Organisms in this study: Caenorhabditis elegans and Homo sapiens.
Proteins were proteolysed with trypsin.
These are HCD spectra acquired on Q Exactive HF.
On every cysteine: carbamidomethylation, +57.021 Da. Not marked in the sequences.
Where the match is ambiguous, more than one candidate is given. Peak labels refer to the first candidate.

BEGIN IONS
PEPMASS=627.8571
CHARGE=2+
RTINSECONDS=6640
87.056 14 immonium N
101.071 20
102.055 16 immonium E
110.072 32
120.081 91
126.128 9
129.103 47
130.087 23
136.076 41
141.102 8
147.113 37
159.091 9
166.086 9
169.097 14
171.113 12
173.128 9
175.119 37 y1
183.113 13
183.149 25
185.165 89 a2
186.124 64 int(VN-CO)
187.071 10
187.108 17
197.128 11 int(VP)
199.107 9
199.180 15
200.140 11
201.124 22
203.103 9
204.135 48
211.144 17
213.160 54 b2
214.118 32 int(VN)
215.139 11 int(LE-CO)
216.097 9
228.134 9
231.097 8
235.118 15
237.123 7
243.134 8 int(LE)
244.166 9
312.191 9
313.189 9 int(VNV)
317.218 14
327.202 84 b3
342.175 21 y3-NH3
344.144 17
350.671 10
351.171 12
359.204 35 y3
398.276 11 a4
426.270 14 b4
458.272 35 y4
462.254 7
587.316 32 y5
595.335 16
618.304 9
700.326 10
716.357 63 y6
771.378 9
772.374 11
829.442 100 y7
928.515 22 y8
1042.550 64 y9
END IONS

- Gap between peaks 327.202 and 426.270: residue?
  A residue mass of 99.068, that of valine (V), matches the observed gap of 99.068.

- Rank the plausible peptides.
  LVNVLEEVPSR
Reliability: almost certain, 99%
Also possible: none

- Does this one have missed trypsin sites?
  There are none.

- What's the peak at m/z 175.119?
  m/z 175.119: y1, the last residue (R), charge 1+.